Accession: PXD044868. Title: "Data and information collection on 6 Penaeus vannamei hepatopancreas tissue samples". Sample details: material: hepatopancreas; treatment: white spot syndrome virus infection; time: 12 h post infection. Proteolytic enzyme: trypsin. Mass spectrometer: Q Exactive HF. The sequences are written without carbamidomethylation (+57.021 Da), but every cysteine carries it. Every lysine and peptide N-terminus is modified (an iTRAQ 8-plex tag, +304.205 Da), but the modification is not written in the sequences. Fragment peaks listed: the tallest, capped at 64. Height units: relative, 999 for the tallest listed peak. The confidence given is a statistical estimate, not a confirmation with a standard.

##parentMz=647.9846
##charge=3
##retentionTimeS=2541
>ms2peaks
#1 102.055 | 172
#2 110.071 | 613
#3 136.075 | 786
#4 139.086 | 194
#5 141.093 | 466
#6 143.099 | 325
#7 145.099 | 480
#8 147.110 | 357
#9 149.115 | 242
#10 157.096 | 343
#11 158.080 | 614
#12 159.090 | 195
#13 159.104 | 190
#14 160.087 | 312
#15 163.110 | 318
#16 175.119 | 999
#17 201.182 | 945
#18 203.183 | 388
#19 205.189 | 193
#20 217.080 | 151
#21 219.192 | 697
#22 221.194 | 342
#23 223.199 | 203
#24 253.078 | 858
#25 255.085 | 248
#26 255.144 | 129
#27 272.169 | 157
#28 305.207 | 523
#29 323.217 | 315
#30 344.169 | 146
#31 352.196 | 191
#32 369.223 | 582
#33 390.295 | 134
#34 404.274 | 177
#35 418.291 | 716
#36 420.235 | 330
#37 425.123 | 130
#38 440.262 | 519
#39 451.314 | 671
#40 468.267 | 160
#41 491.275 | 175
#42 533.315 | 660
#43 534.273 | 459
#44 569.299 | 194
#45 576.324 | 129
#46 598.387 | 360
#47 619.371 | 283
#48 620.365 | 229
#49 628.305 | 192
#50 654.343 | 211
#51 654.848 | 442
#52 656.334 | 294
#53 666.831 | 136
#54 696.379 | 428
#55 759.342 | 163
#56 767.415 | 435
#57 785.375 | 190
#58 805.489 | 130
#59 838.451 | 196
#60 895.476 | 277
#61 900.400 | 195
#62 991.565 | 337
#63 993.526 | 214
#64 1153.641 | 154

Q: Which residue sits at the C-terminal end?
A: Arginine, written R.

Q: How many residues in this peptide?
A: 15 amino acid residues.

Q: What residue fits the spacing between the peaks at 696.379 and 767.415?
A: Between the peaks lies a gap of 71.036, matching alanine (A), for which the residue mass is 71.037.

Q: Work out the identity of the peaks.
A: y1 +R at 175.12 | y2 +P at 272.17 | y3 +P at 369.22 | y4 +A at 440.26 | y5 +E at 569.30 | y6 +S at 656.33 | y7 +E at 785.38 | y8 +D at 900.40 | b1 +L at 418.29 | b2 +D at 533.32 | b3 +Y at 696.38 | b4 +A at 767.42 | b5 +A at 838.45 | b6 +G at 895.48 | y2-17 at 255.14 | y3-17 at 352.20 | a1 at 390.30 | imm(E) at 102.06 | imm(Y) at 136.08

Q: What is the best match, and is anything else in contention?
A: LDYAAGFDESEAPPR
How sure: very high, 99%

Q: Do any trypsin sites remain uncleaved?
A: None present.